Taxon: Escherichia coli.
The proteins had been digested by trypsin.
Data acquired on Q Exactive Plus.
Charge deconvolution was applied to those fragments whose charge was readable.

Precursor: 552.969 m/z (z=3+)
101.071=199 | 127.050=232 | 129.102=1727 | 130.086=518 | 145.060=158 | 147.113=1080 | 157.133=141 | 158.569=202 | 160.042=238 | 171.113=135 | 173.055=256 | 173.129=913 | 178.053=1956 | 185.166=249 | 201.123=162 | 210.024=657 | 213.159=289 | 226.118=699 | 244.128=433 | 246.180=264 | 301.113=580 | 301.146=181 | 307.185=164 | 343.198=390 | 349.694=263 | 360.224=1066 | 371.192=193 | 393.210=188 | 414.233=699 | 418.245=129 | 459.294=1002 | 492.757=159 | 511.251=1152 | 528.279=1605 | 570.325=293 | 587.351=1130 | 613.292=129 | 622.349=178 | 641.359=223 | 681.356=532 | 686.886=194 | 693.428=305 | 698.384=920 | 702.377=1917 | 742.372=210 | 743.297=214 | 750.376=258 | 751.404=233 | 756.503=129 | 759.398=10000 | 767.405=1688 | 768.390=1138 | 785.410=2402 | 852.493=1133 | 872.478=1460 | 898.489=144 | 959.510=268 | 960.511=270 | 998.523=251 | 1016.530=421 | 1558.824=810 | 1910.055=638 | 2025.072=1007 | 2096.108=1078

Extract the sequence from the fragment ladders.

Precursor at m/z 552.969 and 3+, hence neutral mass 1655.885 Da.

The y-ion series, read from the C-terminus, with a start of 19.018 (water plus a proton):
y1 147.113: +128.095 = K
y2 246.180: +99.067 = V
y3 360.224: +114.044 = N
y4 459.294: +99.070 = V
y5 587.351: +128.057 = Q
y6 702.377: +115.026 = D
y7 759.398: +57.021 = G
y8 872.478: +113.080 = L/I
y9 959.510: +87.032 = S
y10 1016.530: +57.020 = G
Remaining mass between the last y ion and MH+: 640.36 = a gap (residues unknown)

Starting from a proton (1.007), the b series reads from the N-terminus:
b2 244.128: +243.121 = possibly D + K, or G + W, or R + S (order not shown)
b3 343.198: +99.070 = V
b4 414.233: +71.035 = A
b5 528.279: +114.046 = N
b6 641.359: +113.080 = L/I
b7 698.384: +57.025 = G
b8 785.410: +87.026 = S
b9 898.489: +113.079 = L/I

Putting the steps together: [gap 243.121]VANLGSLGDQVNVK. This is not a full sequence. I and L are not distinguished.

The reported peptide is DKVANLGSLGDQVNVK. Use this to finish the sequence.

DK accounts for the 243.121 gap (calc. 243.122).
Total: 1655.884 Da calculated, 1655.885 Da from the precursor.

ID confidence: 0.99
Peak labels: y1 +K (147.113), y2 +V (246.180), y3 +N (360.224), y4 +V (459.294), y5 +Q (587.351), y6 +D (702.377), y7 +G (759.398), y8 +L (872.478), y9 +S (959.510), y10 +G (1016.530), b2 +DK (244.128), b3 +V (343.198), b4 +A (414.233), b5 +N (528.279), b6 +L (641.359), b7 +G (698.384), b7²⁺ (349.694), b8 +S (785.410), b8²⁺ (393.210), b9 +L (898.489), y1-H2O (129.102), y1-NH3 (130.086), y5-NH3 (570.325), y7-NH3 (742.372), y7-H2O²⁺ (371.192), y10-H2O (998.523), b2-H2O (226.118), b5-NH3 (511.251), b7-NH3 (681.356), b8-H2O (767.405), b8-NH3 (768.390), GS-H2O internal (127.050), GS internal (145.060), VA internal (171.113), GD internal (173.055), SL-CO internal (173.129), SL internal (201.123), GDQ internal (301.113), immonium Q (101.071), y9+i (960.511)